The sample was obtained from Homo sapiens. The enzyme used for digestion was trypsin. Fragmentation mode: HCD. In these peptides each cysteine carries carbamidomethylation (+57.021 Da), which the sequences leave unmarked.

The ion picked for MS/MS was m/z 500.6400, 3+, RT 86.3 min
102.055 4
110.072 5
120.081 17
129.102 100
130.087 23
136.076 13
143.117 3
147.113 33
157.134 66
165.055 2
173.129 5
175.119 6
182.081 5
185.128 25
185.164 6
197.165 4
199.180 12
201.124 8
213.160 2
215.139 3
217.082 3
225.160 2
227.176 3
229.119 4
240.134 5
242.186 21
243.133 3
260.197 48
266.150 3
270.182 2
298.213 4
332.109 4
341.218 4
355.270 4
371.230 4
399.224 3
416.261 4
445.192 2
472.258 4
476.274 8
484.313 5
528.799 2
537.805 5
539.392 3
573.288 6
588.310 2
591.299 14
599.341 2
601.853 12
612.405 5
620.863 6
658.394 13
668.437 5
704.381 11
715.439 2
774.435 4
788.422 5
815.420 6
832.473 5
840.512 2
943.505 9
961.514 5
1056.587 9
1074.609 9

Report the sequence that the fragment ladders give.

Precursor m/z = 500.6400, charge = 3+, neutral mass = 1498.898 Da.

Series: y; read from: C-terminus; start: water plus a proton (19.018):
y1 147.113: +128.095 = K
y2 260.197: +113.084 = L/I
y4 476.274: +216.077 = tentatively D + T, or E + S, order unknown
y5 591.299: +115.025 = D
y6 704.381: +113.082 = L/I
y7 832.473: +128.092 = K
y8 961.514: +129.041 = E
y9 1074.609: +113.095 = L/I
Interval from the last y ion to the full peptide (MH+): 425.30 = an unread stretch

b ions read from the N-terminal end; the starting point is a proton (1.007):
b2 185.128: +184.121 = tentatively A + L/I, order unknown
b3 298.213: +113.085 = L/I
b5 539.392: +241.179 = tentatively K + L/I, order unknown
b6 668.437: +129.045 = E

Across the two ladders, b 298.213 to the complement of y 1074.609: 128.09 = K

Reading, N- to C-terminus: <184.121>LKLEKLD<216.077>LK (unresolved stretches are given as masses). L stands for leucine or isoleucine, which have the same mass.

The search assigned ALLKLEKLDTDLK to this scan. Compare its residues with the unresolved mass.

AL accounts for the 184.121 gap (calc. 184.121).
TD accounts for the 216.077 gap (calc. 216.075).
Calculated mass 1498.897 Da; observed 1498.898 Da.

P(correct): 0.99
Peaks accounted for:
imm E 102.055
y1-H2O 129.102
y1-NH3 130.087
y1 147.113
a2 157.134
b2 185.128
int(LL-CO) 199.180
int(LD-CO) 201.124
int(LE-CO) 215.139
int(DT) 217.082
int(LL) 227.176
int(LD) 229.119
y2-H2O 242.186
int(LE) 243.133
y2 260.197
b3 298.213
int(DTD) 332.109
int(LLK) 355.270
int(KLE) 371.230
int(LDTD) 445.192
y8-H2O++ 472.258
y4 476.274
int(LKLE) 484.313
y9-H2O++ 528.799
y9++ 537.805
b5 539.392
y5-H2O 573.288
y5 591.299
y10++ 601.853
b11++ 620.863
y11++ 658.394
b6 668.437
y6 704.381
y7 832.473
y8-H2O 943.505
y8 961.514
y9-H2O 1056.587
y9 1074.609